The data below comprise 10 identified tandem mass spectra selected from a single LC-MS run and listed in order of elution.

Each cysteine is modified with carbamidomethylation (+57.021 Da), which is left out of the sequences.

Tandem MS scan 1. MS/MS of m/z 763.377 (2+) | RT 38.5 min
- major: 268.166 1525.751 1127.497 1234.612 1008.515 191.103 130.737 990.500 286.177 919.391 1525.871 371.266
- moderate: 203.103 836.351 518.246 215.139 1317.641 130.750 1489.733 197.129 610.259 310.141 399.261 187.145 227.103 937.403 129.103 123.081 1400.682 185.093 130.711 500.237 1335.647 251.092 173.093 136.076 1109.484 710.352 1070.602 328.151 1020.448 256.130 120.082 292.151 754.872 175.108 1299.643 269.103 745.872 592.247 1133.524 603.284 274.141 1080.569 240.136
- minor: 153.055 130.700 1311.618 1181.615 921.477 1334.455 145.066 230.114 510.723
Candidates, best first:
#1 LTALPNHSSSPETTA (prob. 99%)
Calculated monoisotopic mass: 1524.7420 Da | Cleavages seen: 7 of 14 | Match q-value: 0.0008 | Residues the ladder does not order: L1-T2, P5-S9, P11-E12, T14-A15
Annotation: [(268.166, "b3-H2O"), (1525.751, "precursor"), (1127.497, "y11"), (1234.612, "b12"), (1008.515, "b10"), (191.103, "y2"), (990.500, "b10-H2O"), (286.177, "b3"), (371.266, "a4"), (203.103, "TT internal"), (518.246, "y5"), (215.139, "b2"), (1317.641, "b13-H2O"), (197.129, "b2-H2O"), (610.259, "PNHSSS internal"), (310.141, "PET-H2O internal"), (399.261, "b4"), (187.145, "a2"), (227.103, "PE internal"), (185.093, "SP internal"), (500.237, "y5-H2O"), (1335.647, "b13"), (173.093, "y2-H2O"), (1109.484, "y11-H2O"), (328.151, "PET internal"), (292.151, "y3"), (754.872, "precursor-NH3²⁺"), (175.108, "TT-CO internal"), (274.141, "y3-H2O"), (1311.618, "y13"), (921.477, "b9")]

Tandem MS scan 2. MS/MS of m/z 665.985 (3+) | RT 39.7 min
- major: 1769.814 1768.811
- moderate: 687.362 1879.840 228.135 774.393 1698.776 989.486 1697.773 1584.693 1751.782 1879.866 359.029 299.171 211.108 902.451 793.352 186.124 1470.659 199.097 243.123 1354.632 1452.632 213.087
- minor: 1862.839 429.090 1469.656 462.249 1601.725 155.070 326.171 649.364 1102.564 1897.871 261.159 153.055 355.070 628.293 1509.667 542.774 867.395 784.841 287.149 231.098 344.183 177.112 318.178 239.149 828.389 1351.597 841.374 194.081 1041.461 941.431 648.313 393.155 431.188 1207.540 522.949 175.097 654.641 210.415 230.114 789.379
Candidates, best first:
#1 VQALDDTERGSGGFGSTGKN (prob. 90%)
Calculated monoisotopic mass: 1994.9294 Da | Cleavages seen: 7 of 19 | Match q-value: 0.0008 | Residues the ladder does not order: V1-Q2, T7-T17, K19-N20
Annotation: [(1768.811, "y18"), (1879.840, "y19-NH3"), (228.135, "b2"), (1698.776, "y17 isotope"), (1697.773, "y17"), (1584.693, "y16"), (1751.782, "y18-NH3"), (299.171, "b3"), (211.108, "b2-NH3"), (1470.659, "y15 isotope"), (1354.632, "y14"), (1452.632, "y15-NH3"), (1469.656, "y15"), (261.159, "y2"), (318.178, "y3")]

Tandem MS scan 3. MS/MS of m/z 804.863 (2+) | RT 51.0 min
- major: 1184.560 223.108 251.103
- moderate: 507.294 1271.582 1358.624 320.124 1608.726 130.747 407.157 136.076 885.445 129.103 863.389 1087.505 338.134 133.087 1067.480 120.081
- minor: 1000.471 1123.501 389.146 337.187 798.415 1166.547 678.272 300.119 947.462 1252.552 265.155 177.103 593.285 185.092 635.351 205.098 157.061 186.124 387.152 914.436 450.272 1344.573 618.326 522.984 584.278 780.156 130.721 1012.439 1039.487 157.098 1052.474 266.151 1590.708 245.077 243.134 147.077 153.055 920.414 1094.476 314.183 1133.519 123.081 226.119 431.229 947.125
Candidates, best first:
#1 SYSSPSDSYQGKGFV (prob. 99%)
Calculated monoisotopic mass: 1607.7104 Da | Cleavages seen: 11 of 14 | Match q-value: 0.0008 | Residues the ladder does not order: S1-Y2, K12-G13, F14-V15
Annotation: [(1184.560, "y11"), (223.108, "a2"), (251.103, "b2"), (507.294, "y5"), (1271.582, "y12"), (1358.624, "y13"), (320.124, "b3-H2O"), (1608.726, "precursor"), (407.157, "b4-H2O"), (136.076, "imm. Y"), (885.445, "y8"), (1087.505, "y10"), (338.134, "b3"), (120.081, "imm. F"), (1000.471, "y9"), (798.415, "y7"), (1166.547, "y11-H2O"), (678.272, "PSDSYQ internal"), (300.119, "PSD internal"), (265.155, "y2"), (177.103, "GF-CO internal"), (185.092, "SP internal"), (635.351, "y6"), (205.098, "GF internal"), (186.124, "GK internal"), (387.152, "SPSD internal"), (450.272, "y4"), (1344.573, "b13"), (618.326, "y6-NH3"), (157.098, "SP-CO internal"), (314.183, "QGK internal")]
Probably mixed in: APPAPGPASGGSGEVDEL, charge 2, m/z 804.38; its peaks: b3 266.151, b4 337.187, b12 947.462, b14 1133.519

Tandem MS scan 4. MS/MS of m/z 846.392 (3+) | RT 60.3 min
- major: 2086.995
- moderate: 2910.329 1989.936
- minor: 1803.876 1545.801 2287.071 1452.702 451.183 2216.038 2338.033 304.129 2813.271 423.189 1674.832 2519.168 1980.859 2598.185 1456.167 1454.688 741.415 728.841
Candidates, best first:
#1 YSAEPGEEEPAWVQTERQQFR (prob. 90%)
Calculated monoisotopic mass: 2536.1619 Da | Cleavages seen: 7 of 20 | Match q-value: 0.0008 | Residues the ladder does not order: Y1-S2, G6-E7, P10-R21
Annotation: [(2086.995, "y17"), (1989.936, "y16"), (1803.876, "y14"), (1545.801, "y12"), (2287.071, "y19"), (451.183, "b4"), (2216.038, "y18"), (304.129, "b3-H2O"), (423.189, "a4"), (1674.832, "y13")]

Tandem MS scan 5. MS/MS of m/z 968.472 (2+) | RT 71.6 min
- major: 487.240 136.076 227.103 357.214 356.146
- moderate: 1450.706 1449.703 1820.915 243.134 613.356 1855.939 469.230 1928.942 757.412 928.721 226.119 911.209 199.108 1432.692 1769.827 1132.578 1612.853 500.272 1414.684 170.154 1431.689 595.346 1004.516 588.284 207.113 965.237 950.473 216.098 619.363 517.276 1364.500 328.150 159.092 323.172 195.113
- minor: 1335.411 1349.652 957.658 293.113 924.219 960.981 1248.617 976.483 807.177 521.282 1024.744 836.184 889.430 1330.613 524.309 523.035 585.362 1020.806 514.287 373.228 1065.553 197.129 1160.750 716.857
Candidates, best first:
#1 MKIFVGNVDGADTTPEEL (prob. 90%)
Calculated monoisotopic mass: 1934.9295 Da | Cleavages seen: 6 of 17 | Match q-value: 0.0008 | Residues the ladder does not order: M1-I3, F4-V5, G6-D9, G10-A11, D12-T13, P15-L18
Annotation: [(487.240, "y4"), (356.146, "PEE internal"), (1450.706, "b14 isotope"), (1449.703, "b14"), (243.134, "y2-H2O"), (469.230, "y4-H2O"), (1432.692, "b14-NH3"), (1132.578, "b11"), (1431.689, "b14-H2O"), (1004.516, "b9"), (588.284, "y5"), (619.363, "b5"), (328.150, "TPE internal"), (373.228, "b3")]

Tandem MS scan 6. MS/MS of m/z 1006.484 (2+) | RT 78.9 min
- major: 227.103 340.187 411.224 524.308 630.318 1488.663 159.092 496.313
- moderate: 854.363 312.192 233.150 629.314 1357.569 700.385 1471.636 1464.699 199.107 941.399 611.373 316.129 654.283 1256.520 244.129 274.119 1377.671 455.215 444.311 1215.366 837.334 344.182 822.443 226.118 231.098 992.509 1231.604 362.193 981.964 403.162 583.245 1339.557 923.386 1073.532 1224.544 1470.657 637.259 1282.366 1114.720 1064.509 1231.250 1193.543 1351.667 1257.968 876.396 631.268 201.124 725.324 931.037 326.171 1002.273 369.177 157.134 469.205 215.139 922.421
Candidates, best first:
#1 ALPEIPQDQNAAESWETL (prob. 90%)
Calculated monoisotopic mass: 2010.9535 Da | Cleavages seen: 7 of 17 | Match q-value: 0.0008 | Residues the ladder does not order: A1-E4, P6-Q9, N10-E13, T17-L18
Annotation: [(340.187, "LPE internal"), (411.224, "b4"), (524.308, "b5"), (1488.663, "y13"), (159.092, "imm. W"), (496.313, "a5"), (233.150, "y2"), (1471.636, "y13-NH3"), (1464.699, "b14"), (654.283, "PQDQNA internal"), (1377.671, "b13"), (344.182, "y3-H2O"), (992.509, "b9"), (1231.604, "b12-NH3"), (362.193, "y3"), (403.162, "ESW internal"), (583.245, "PQDQN internal"), (1470.657, "y13-H2O"), (157.134, "a2"), (469.205, "PQDQ internal"), (215.139, "y2-H2O")]

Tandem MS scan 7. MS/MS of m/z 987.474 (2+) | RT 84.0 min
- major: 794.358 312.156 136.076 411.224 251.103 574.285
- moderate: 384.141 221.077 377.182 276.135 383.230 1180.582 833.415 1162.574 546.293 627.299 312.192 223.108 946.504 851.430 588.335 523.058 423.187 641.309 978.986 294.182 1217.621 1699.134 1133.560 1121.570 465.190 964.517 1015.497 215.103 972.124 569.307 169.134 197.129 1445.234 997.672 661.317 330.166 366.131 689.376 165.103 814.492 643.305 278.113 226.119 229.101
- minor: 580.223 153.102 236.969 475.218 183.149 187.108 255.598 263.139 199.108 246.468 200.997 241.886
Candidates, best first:
#1 FQTPITYLSEPVDVYSD (prob. 90%)
Calculated monoisotopic mass: 1972.9306 Da | Cleavages seen: 7 of 16 | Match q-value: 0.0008 | Residues the ladder does not order: F1-Q2, P4-Y7, S9-E10, P11-V14, S16-D17
Annotation: [(794.358, "y7"), (312.156, "PVD internal"), (136.076, "imm. Y"), (411.224, "PVDV internal"), (251.103, "YS internal"), (574.285, "PVDVY internal"), (384.141, "y3"), (221.077, "y2"), (377.182, "b3"), (276.135, "b2"), (1180.582, "b10"), (833.415, "b7-H2O"), (1162.574, "b10-H2O"), (312.192, "TPI internal"), (223.108, "YS-CO internal"), (946.504, "b8-H2O"), (851.430, "b7"), (294.182, "TPI-H2O internal"), (964.517, "b8"), (215.103, "VD internal"), (569.307, "b5-H2O"), (169.134, "PV-CO internal"), (197.129, "PV internal"), (661.317, "PVDVYS internal"), (330.166, "LSE internal"), (366.131, "y3-H2O"), (580.223, "y5-H2O"), (187.108, "VD-CO internal"), (263.139, "VY internal"), (199.108, "TP internal")]

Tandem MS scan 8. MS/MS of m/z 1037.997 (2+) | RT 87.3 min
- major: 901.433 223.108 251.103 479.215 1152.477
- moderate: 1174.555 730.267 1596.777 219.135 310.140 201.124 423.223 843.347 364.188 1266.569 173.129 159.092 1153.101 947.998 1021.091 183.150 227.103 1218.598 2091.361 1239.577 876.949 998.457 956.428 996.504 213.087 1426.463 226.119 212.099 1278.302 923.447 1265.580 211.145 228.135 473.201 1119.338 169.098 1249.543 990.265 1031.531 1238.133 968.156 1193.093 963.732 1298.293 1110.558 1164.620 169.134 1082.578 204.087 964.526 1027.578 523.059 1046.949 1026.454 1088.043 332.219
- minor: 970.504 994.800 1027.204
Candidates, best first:
#1 SYLDPPDLPSNSNDDLLSL (prob. 90%)
Calculated monoisotopic mass: 2073.9742 Da | Cleavages seen: 6 of 18 | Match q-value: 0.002 | Residues the ladder does not order: S1-Y2, P5-L8, P9-L16, S18-L19
Annotation: [(901.433, "b8"), (223.108, "a2"), (251.103, "b2"), (479.215, "b4"), (1174.555, "y11"), (1596.777, "y15"), (219.135, "y2"), (310.140, "DPP internal"), (201.124, "y2-H2O"), (423.223, "LDPP internal"), (364.188, "b3"), (183.150, "LP-CO internal"), (213.087, "DP internal"), (211.145, "LP internal"), (332.219, "y3")]

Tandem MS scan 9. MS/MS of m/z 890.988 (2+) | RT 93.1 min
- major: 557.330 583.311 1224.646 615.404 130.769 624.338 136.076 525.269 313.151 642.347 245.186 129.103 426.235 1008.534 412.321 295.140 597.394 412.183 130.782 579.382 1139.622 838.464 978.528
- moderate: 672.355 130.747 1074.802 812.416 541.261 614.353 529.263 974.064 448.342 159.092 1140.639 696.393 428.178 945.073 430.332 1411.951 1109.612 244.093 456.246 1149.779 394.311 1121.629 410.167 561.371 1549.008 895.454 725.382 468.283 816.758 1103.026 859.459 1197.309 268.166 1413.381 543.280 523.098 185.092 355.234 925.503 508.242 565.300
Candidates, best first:
#1 VSVGADLPVSALDPSQLL (prob. 90%)
Calculated monoisotopic mass: 1779.9618 Da | Cleavages seen: 7 of 17 | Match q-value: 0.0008 | Residues the ladder does not order: V1-D6, P8-V9, A11-L12, P14-Q16
Annotation: [(557.330, "y5"), (583.311, "PVSALD internal"), (1224.646, "b13"), (624.338, "b7-H2O"), (313.151, "PSQ internal"), (642.347, "b7"), (245.186, "y2"), (426.235, "PSQL internal"), (295.140, "PSQ-H2O internal"), (1139.622, "y11"), (838.464, "b9"), (978.528, "b11-H2O"), (672.355, "y6"), (614.353, "a7"), (529.263, "b6"), (428.178, "DPSQ internal"), (1109.612, "b12"), (244.093, "GAD internal"), (1121.629, "y11-H2O"), (468.283, "PVSAL internal"), (268.166, "b3-H2O"), (355.234, "y3-H2O"), (925.503, "b10")]

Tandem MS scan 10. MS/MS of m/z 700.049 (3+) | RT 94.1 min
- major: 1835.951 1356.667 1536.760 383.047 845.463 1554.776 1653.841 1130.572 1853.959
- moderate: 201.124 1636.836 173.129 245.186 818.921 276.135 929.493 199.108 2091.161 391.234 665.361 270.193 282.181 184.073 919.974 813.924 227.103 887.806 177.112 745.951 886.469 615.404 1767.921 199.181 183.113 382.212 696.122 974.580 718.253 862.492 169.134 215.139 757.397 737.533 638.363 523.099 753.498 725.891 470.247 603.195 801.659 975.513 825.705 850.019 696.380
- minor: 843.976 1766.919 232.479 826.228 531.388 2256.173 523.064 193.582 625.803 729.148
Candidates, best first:
#1 LGFKRGADPGMPEPTVLSLL (prob. 90%)
Calculated monoisotopic mass: 2097.1292 Da | Cleavages seen: 7 of 19 | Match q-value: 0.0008 | Residues the ladder does not order: L1-D8, P9-M11, P12-E13, P14-T15
Annotation: [(1835.951, "b18-H2O"), (1356.667, "b13"), (1536.760, "b15-H2O"), (845.463, "b8"), (1554.776, "b15"), (1653.841, "b16"), (1130.572, "b11"), (1853.959, "b18"), (201.124, "TV internal"), (173.129, "TV-CO internal"), (245.186, "y2"), (818.921, "b16-NH3²⁺"), (199.108, "PT internal"), (227.103, "PE internal"), (1767.921, "b17 isotope"), (183.113, "TV-H2O internal"), (975.513, "b19-NH3²⁺"), (1766.919, "b17")]

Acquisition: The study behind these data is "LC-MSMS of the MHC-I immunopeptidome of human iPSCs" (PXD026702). Species: Homo sapiens. The study profiles MHC class I-presented peptides of human induced pluripotent stem cells to find pluripotency-associated peptides that could serve as shared tumor-specific antigens. Three iPSC lines were analysed either untreated or after interferon gamma treatment to raise MHC-I levels, each in two technical injections. A protease was not used on the sample before the peptides were measured. Run on Q Exactive HF.